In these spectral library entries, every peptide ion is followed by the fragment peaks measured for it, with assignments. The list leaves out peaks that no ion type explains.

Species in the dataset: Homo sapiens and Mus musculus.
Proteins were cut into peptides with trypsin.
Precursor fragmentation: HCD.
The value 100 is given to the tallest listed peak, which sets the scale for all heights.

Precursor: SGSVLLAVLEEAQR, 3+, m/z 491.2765
102.056 15 imm E
145.061 11 b2
175.119 30 y1
185.166 21 int(VL-CO)
213.159 13 int(VL)
214.083 10 b3-H2O
215.139 18 int(LE-CO)
232.092 11 b3
243.134 16 int(LE)
286.152 10 y2-NH3
303.174 12 y2
313.152 15 b4-H2O
331.163 10 b4
374.215 40 y3
426.236 12 b5-H2O
444.246 16 b5
503.257 77 y4
539.319 12 b6-H2O
610.356 20 b7-H2O
628.364 19 b7
632.301 100 y5
745.382 71 y6
844.452 10 y7
915.489 14 y8
Certainty: 99%

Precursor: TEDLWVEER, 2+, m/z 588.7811
102.056 43 imm E
159.092 57 imm W
175.119 98 y1
203.103 100 a2
231.096 58 b2
304.161 34 y2
346.125 80 b3
532.272 48 y4
718.352 78 y5
831.441 35 y6
946.464 88 y7
Certainty: 99%